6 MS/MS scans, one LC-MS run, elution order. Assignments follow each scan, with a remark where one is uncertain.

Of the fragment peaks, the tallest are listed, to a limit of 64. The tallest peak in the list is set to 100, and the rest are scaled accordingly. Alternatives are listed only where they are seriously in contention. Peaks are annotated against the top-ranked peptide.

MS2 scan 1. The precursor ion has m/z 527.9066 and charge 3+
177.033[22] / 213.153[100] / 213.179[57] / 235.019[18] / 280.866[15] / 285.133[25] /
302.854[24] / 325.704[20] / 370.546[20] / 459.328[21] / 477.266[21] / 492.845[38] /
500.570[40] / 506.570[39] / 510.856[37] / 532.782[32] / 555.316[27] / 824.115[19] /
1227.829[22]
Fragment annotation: -
Peptide: no reliable match

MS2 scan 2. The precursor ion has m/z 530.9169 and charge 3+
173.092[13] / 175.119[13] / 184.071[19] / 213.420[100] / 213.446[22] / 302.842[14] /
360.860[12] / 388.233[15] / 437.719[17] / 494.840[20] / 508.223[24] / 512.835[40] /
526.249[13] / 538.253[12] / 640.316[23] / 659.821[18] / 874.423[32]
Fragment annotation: y1 +R 175.119; y3 +NV 388.233; y5 +HD 640.316; y7 +PH 874.423; y7(2+) 437.719; y9(2+) +SN 538.253; y12(2+) +AAT 659.821; b3-H2O 184.071
Peptide: GGSAAATSNPHHDNVR (90%)
PTMs: none | Formula: C63H99N25O24 | Bonds covered: 6 of 15 | Source protein: Mitochondrial fission factor (MFF, Q9GZY8)

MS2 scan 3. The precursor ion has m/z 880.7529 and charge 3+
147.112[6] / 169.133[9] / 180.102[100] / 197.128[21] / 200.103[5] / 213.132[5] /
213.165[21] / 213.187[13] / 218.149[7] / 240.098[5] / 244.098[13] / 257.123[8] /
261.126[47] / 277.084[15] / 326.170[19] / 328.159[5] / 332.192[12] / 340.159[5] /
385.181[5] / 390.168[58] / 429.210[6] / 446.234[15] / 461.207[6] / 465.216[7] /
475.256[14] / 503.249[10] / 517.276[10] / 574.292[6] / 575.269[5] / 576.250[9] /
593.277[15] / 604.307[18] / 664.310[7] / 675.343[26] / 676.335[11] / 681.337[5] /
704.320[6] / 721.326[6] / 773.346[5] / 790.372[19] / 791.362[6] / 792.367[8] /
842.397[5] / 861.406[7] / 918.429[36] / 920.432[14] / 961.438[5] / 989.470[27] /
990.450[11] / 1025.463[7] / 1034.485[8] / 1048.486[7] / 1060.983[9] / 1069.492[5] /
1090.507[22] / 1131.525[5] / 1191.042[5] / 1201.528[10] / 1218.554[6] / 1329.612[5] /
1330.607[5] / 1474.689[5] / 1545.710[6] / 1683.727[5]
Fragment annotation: -
Peptide: unknown

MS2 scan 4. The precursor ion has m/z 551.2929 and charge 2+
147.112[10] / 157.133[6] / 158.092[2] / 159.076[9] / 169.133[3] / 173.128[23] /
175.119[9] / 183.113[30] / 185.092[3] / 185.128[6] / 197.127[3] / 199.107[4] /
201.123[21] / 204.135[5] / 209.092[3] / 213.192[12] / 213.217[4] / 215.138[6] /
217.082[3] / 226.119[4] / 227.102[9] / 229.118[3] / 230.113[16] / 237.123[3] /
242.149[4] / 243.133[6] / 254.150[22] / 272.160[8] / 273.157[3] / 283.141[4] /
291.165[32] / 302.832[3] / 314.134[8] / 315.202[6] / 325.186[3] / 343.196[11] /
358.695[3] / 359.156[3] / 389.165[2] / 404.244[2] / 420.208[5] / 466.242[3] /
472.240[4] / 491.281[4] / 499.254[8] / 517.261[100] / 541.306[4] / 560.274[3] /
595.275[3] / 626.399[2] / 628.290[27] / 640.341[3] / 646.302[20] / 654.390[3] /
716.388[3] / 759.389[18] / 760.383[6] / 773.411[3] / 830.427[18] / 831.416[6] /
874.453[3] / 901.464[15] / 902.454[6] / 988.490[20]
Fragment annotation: y1 +R 175.119; y6 759.389; y9 +AGT 988.490; b2 +LA 185.128; b3 +G 242.149; b4 +T 343.196; b5 +E 472.240; y1-NH3 158.092; b4-H2O 325.186; a2 157.133; a4 315.202
Peptide: LAGTEAPRMR (80%)

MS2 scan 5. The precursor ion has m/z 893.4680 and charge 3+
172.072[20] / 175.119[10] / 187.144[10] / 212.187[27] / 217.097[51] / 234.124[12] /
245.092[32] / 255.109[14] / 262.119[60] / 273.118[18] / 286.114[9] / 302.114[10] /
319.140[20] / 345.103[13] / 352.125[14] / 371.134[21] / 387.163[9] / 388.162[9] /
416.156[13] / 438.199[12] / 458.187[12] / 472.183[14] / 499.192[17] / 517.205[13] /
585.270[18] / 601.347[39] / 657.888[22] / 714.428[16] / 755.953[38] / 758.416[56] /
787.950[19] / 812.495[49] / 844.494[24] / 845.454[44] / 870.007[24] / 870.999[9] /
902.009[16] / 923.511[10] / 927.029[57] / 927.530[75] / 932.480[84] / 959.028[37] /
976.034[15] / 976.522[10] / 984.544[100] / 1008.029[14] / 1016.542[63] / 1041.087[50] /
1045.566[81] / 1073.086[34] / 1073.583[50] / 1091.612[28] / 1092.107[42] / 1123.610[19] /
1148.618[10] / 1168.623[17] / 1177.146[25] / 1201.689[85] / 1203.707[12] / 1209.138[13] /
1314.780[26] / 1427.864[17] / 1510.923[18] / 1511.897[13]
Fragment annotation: -
Peptide: unknown

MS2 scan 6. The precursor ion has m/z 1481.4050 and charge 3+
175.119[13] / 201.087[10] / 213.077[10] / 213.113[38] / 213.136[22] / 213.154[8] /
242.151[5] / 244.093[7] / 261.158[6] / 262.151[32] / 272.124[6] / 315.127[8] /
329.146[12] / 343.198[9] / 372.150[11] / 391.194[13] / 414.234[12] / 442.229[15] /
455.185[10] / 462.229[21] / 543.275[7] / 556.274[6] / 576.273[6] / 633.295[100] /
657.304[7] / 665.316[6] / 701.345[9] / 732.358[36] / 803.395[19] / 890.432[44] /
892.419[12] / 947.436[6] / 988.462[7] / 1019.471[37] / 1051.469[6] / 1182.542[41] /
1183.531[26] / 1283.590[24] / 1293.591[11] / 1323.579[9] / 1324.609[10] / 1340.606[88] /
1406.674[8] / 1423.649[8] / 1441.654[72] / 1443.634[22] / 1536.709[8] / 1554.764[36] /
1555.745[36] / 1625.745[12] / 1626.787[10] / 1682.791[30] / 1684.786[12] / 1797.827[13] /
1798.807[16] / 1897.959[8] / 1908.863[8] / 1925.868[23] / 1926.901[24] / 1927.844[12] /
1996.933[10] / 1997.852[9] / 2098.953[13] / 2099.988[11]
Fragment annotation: -
Peptide: no peptide assigned

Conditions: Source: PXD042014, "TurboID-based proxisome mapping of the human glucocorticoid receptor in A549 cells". The sample analysed here came from Homo sapiens. The sample: strain: A549; material: cells; extract: streptavidin pull-down of biotinylated proteins. Proteins were subjected to digestion with trypsin. Acquisition: HCD on Q Exactive HF.